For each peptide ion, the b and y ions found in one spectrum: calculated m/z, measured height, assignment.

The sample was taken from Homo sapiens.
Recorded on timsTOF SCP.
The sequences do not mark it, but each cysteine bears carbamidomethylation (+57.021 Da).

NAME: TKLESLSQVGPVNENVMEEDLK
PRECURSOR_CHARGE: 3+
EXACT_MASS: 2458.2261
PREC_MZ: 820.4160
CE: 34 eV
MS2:
mz 472.277 rel 92 assignment b4
mz 489.234 rel 56 assignment y8++
mz 493.779 rel 98 assignment b9++
mz 504.266 rel 47 assignment y4
mz 522.290 rel 92 assignment b10++
mz 570.817 rel 22 assignment b11++
mz 610.777 rel 68 assignment y10++
mz 620.351 rel 6 assignment b12++
mz 633.309 rel 27 assignment y5
mz 672.393 rel 51 assignment b6
mz 708.837 rel 100 assignment y12++
mz 737.348 rel 59 assignment y13++
mz 741.894 rel 76 assignment b14++
mz 759.425 rel 56 assignment b7
mz 764.349 rel 70 assignment y6
mz 786.882 rel 74 assignment y14++
mz 863.418 rel 27 assignment y7
mz 887.483 rel 26 assignment b8
mz 977.461 rel 19 assignment y8
mz 986.552 rel 34 assignment b9
mz 1043.012 rel 21 assignment b19++
mz 1043.573 rel 16 assignment b10
mz 1482.780 rel 45 assignment b14
mz 1695.891 rel 41 assignment b16

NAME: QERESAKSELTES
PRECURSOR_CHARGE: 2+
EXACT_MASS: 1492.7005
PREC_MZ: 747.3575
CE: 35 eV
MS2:
mz 258.108 rel 31 assignment b2
mz 701.321 rel 94 assignment b6
mz 829.416 rel 32 assignment b7
mz 864.431 rel 82 assignment y8
mz 916.448 rel 100 assignment b8
mz 1045.491 rel 52 assignment b9
mz 1158.575 rel 21 assignment b10

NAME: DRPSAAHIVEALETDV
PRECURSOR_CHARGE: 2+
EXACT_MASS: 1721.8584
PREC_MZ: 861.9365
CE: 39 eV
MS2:
mz 272.135 rel 80 assignment b2
mz 334.161 rel 29 assignment y3
mz 463.203 rel 50 assignment y4
mz 527.257 rel 16 assignment b5
mz 576.288 rel 56 assignment y5
mz 598.294 rel 40 assignment b6
mz 647.325 rel 29 assignment y6
mz 735.353 rel 100 assignment b7
mz 776.367 rel 66 assignment y7
mz 848.437 rel 74 assignment b8
mz 875.436 rel 39 assignment y8
mz 947.506 rel 18 assignment b9
mz 1076.548 rel 36 assignment b10
mz 1125.579 rel 56 assignment y10
mz 1147.585 rel 83 assignment b11
mz 1260.670 rel 78 assignment b12

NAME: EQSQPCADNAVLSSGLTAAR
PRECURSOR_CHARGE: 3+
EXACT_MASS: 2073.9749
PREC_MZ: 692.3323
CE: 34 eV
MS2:
mz 345.140 rel 73 assignment b3
mz 588.346 rel 68 assignment y6
mz 675.378 rel 61 assignment y7
mz 762.410 rel 100 assignment y8
mz 875.495 rel 95 assignment y9
mz 916.346 rel 60 assignment b8
mz 974.563 rel 27 assignment y10

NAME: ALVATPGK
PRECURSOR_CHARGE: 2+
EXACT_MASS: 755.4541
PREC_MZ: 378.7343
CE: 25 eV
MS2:
mz 204.134 rel 18 assignment y2
mz 284.197 rel 18 assignment b3
mz 301.187 rel 100 assignment y3
mz 355.234 rel 15 assignment b4
mz 402.235 rel 79 assignment y4
mz 456.282 rel 6 assignment b5
mz 473.272 rel 65 assignment y5
mz 572.340 rel 75 assignment y6
mz 685.424 rel 29 assignment y7

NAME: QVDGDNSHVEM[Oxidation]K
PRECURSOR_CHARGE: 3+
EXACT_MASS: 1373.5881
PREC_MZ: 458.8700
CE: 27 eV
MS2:
mz 294.148 rel 53 assignment y2
mz 330.163 rel 42 assignment y5++
mz 400.183 rel 29 assignment b4
mz 423.191 rel 29 assignment y3
mz 430.700 rel 41 assignment y7++
mz 476.710 rel 41 assignment b9++
mz 516.724 rel 50 assignment y9++
mz 522.259 rel 23 assignment y4
mz 541.231 rel 36 assignment b10++
mz 574.238 rel 100 assignment y10++
mz 623.772 rel 48 assignment y11++
mz 659.318 rel 37 assignment y5
mz 746.350 rel 19 assignment y6
mz 853.344 rel 19 assignment b8
mz 975.420 rel 11 assignment y8
mz 1147.468 rel 16 assignment y10

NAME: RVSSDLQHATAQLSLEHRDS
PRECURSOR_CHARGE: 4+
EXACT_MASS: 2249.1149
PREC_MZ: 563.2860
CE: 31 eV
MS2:
mz 343.209 rel 44 assignment b3
mz 377.178 rel 63 assignment y3
mz 378.685 rel 84 assignment y6++
mz 462.238 rel 75 assignment b8++
mz 497.757 rel 84 assignment b9++
mz 514.237 rel 74 assignment y4
mz 545.268 rel 61 assignment b5
mz 548.281 rel 64 assignment b10++
mz 583.799 rel 49 assignment b11++
mz 643.279 rel 100 assignment y5
mz 647.829 rel 47 assignment b12++
mz 658.352 rel 28 assignment b6
mz 664.334 rel 66 assignment y12++
mz 732.863 rel 55 assignment y13++
mz 747.887 rel 43 assignment b14++
mz 756.363 rel 58 assignment y6
mz 786.410 rel 41 assignment b7
mz 843.396 rel 56 assignment y7
mz 956.480 rel 49 assignment y8
mz 994.506 rel 47 assignment b9

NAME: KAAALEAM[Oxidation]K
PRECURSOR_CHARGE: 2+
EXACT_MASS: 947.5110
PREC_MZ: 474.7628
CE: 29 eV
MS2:
mz 342.214 rel 79 assignment b4
mz 365.185 rel 88 assignment y3
mz 455.298 rel 58 assignment b5
mz 494.228 rel 100 assignment y4
mz 584.340 rel 72 assignment b6
mz 607.312 rel 50 assignment y5
mz 655.377 rel 71 assignment b7
mz 678.349 rel 48 assignment y6
mz 749.386 rel 72 assignment y7
mz 802.413 rel 68 assignment b8
mz 820.423 rel 84 assignment y8

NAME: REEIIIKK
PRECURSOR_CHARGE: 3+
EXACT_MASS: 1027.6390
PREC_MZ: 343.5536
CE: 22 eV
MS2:
mz 286.151 rel 100 assignment b2
mz 388.292 rel 67 assignment y3
mz 415.194 rel 95 assignment b3
mz 501.376 rel 52 assignment y4
mz 528.278 rel 72 assignment b4

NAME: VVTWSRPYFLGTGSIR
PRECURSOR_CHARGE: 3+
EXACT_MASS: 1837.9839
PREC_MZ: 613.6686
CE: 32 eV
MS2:
mz 300.192 rel 59 assignment b3
mz 432.257 rel 46 assignment y4
mz 533.304 rel 45 assignment y5
mz 573.303 rel 34 assignment b5
mz 590.326 rel 83 assignment y6
mz 677.367 rel 68 assignment y12++
mz 703.410 rel 28 assignment y7
mz 770.407 rel 58 assignment y13++
mz 820.931 rel 100 assignment y14++
mz 850.478 rel 41 assignment y8
mz 870.465 rel 51 assignment y15++
mz 989.520 rel 15 assignment b8
mz 1110.594 rel 26 assignment y10

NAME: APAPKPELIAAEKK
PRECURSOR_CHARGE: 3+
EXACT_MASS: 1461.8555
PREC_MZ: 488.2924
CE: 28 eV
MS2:
mz 240.134 rel 49 assignment b3
mz 275.208 rel 60 assignment y2
mz 330.208 rel 92 assignment y6++
mz 404.250 rel 54 assignment y3
mz 451.271 rel 45 assignment y8++
mz 465.282 rel 58 assignment b5
mz 475.287 rel 42 assignment y4
mz 499.798 rel 81 assignment y9++
mz 546.325 rel 95 assignment y5
mz 563.845 rel 76 assignment y10++
mz 612.372 rel 99 assignment y11++
mz 647.890 rel 83 assignment y12++
mz 659.409 rel 47 assignment y6
mz 691.377 rel 63 assignment b7
mz 696.417 rel 66 assignment y13++
mz 772.493 rel 61 assignment y7
mz 804.461 rel 39 assignment b8
mz 901.535 rel 100 assignment y8
mz 988.583 rel 58 assignment b10
mz 998.588 rel 84 assignment y9
mz 1126.683 rel 35 assignment y10

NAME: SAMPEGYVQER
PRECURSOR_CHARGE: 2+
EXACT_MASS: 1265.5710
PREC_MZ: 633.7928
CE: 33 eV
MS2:
mz 290.117 rel 13 assignment b3
mz 304.162 rel 7 assignment y2
mz 387.170 rel 9 assignment b4
mz 432.220 rel 29 assignment y3
mz 516.212 rel 10 assignment b5
mz 531.289 rel 15 assignment y4
mz 573.234 rel 13 assignment b6
mz 694.352 rel 17 assignment y5
mz 736.297 rel 8 assignment b7
mz 751.373 rel 100 assignment y6
mz 835.365 rel 4 assignment b8
mz 880.416 rel 55 assignment y7
mz 977.469 rel 74 assignment y8
mz 1108.509 rel 9 assignment y9